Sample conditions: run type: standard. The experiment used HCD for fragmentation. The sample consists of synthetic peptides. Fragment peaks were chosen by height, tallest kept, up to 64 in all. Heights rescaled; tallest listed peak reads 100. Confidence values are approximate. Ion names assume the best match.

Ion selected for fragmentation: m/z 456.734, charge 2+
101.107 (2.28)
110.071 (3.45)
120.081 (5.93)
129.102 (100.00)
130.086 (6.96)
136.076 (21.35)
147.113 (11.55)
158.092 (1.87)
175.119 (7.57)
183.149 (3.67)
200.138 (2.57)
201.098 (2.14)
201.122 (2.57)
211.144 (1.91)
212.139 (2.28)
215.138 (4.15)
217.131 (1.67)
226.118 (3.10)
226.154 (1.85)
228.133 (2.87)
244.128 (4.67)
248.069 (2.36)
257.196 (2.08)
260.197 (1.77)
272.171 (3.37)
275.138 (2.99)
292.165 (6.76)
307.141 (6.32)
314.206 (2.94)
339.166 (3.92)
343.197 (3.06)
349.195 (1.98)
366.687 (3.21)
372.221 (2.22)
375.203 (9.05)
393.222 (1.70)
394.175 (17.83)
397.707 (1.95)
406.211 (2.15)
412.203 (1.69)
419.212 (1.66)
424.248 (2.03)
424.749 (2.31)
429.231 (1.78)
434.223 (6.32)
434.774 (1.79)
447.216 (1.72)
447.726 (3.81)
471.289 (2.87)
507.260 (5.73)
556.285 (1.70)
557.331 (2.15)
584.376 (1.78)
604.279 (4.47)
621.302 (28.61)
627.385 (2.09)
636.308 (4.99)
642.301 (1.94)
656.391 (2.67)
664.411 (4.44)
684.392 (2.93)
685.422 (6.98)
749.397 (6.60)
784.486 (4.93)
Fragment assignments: 147.113 y1 +K; 307.141 y2 +C(cam); 394.175 y3 +S; 507.260 y4 +I; 621.302 y5 +N; 749.397 y6 +K; 375.203 y6 2+; 292.165 b2 +YK; 406.211 b3 +N; 129.102 y1-H2O; 130.086 y1-NH3; 604.279 y5-NH3; 366.687 y6-NH3 2+; 275.138 b2-NH3; 447.726 precursor-H2O 2+; 101.107 K immonium; 136.076 Y immonium
Ranked matches:
  YKNISC(cam)K [99%]
Elemental formula: C39H65N11O12S; Matched intensity: 63%; Cleavages seen: 6 of 6